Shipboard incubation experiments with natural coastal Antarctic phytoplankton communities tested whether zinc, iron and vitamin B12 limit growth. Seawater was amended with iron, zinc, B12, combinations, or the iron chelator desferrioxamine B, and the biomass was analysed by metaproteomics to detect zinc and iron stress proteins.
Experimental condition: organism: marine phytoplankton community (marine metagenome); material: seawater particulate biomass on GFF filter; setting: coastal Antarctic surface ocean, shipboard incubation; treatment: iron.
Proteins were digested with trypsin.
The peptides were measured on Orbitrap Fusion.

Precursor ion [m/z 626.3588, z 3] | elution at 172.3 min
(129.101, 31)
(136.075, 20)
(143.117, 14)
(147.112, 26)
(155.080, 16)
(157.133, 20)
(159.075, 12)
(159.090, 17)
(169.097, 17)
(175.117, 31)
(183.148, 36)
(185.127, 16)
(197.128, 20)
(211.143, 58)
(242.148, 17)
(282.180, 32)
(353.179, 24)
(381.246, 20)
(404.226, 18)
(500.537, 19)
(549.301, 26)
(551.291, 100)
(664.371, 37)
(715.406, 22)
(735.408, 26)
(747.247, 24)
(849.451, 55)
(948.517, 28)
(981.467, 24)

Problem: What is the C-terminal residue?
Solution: R, that is, arginine.

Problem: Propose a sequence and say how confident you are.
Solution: APLVPPGTPVVNALFTQR
Estimated probability: 99%

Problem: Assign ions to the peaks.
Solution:
155.080,PG internal
157.133,AL-28 internal
159.075,GT internal
169.097,b2
175.117,y1
183.148,PL-28 internal
185.127,AL internal
197.128,VP internal
211.143,PL internal
282.180,b3
353.179,PPGT internal
381.246,b4
404.226,y3
549.301,PPGTPV internal
551.291,y4
664.371,y5
715.406,b8-18
735.408,y6
849.451,y7
948.517,y8

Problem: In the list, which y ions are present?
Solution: y1, y3, y4, y5, y6, y7 and y8.